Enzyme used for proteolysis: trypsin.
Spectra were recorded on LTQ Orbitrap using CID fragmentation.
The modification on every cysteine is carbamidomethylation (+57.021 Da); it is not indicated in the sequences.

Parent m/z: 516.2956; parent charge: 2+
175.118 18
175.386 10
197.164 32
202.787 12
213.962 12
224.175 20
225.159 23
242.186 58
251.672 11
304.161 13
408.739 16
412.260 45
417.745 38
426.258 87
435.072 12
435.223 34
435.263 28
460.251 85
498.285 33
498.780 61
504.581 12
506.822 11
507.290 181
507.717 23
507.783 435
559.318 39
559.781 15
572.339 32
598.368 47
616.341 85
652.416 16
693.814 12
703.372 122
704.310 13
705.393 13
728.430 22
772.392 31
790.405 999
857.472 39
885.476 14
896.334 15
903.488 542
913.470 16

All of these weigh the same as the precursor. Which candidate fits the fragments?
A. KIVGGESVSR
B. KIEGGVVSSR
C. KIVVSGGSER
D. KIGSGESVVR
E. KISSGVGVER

E. Counting the matched b and y ions gives 5 for A, 5 for B, 7 for C, 5 for D and 12 for E.

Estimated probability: 99%
Fragment assignments:
  175.118 y1+ +R
  304.161 y2+ +E
  460.251 y4+ +GV
  559.318 y5+ +V
  616.341 y6+ +G
  703.372 y7+ +S
  790.405 y8+ +S
  903.488 y9+ +I
  242.186 b2+ +KI
  572.339 b6+
  728.430 b8+ +GV
  857.472 b9+ +E
  772.392 y8-H2O+
  885.476 y9-H2O+
  224.175 b2-H2O+
  225.159 b2-NH3+
  507.290 prec-H2O++
  507.783 prec-NH3++